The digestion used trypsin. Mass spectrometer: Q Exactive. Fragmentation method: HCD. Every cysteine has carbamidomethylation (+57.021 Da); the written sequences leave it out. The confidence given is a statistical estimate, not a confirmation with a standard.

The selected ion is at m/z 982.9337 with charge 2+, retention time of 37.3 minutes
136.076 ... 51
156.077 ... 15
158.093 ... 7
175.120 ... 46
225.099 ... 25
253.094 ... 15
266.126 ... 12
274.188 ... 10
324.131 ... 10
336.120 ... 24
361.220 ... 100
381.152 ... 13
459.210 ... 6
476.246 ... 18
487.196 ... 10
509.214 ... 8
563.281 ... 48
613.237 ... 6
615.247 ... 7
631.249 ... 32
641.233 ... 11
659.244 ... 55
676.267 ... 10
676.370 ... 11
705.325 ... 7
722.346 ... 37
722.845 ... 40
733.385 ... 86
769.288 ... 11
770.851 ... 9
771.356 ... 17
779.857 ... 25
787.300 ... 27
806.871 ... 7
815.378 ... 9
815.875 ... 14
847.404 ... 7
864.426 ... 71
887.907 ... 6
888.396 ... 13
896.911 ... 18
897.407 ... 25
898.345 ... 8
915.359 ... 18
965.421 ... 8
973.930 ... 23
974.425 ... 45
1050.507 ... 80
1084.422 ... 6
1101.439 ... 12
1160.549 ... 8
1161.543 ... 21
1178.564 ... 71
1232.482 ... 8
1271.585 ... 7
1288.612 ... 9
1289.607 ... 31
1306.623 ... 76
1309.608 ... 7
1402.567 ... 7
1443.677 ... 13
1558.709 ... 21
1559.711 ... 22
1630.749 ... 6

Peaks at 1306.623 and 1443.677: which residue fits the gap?
Spacing 137.054 -> histidine (H), residue mass 137.059.

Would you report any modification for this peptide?
Nope.

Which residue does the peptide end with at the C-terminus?
Arginine (R)

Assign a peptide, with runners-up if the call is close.
GDYADHQQWMGLSDSVR (0.99)

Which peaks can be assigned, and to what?
361.22 y3, 733.39 y7, 1050.51 y9, 1306.62 y11, 864.43 y8, 1178.56 y10, 659.24 b6, 136.08 immonium Y, 563.28 y5, 175.12 y1, 974.43 precursor-NH3++, 722.85 y12++ M+1, 722.35 y12++, 631.25 a6, 1289.61 y11-NH3, 787.30 b7, 897.41 y15++ M+1, 779.86 y13++, 225.10 int. DH-CO, 336.12 b3, 973.93 precursor-H2O++, 1559.71 y13 M+1, 1161.54 y10-NH3, 1558.71 y13, 915.36 b8, 476.25 y4, 896.91 y15++, 253.09 int. DH, 815.88 y14++ M+1, 1443.68 y12, 888.40 y15-NH3++, 381.15 int. DHQ, 1101.44 b9, 266.13 int. HQ, 641.23 b6-H2O, 676.37 y6, 769.29 b7-H2O, 487.20 int. YADH, 274.19 y2, 324.13 int. ADH, 815.38 y14++, 770.85 y13-H2O++, 1288.61 y11-H2O, 1232.48 b10, 509.21 int. DHQQ, 1160.55 y10-H2O, 806.87 y14-NH3++, 847.40 y8-NH3, 158.09 y1-NH3, 1084.42 b9-NH3, 887.91 y15-H2O++

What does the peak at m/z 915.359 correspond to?
m/z 915.359 is b8: the first 8 residues (GDYADHQQ), charge 1+.

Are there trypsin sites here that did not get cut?
Count: 0.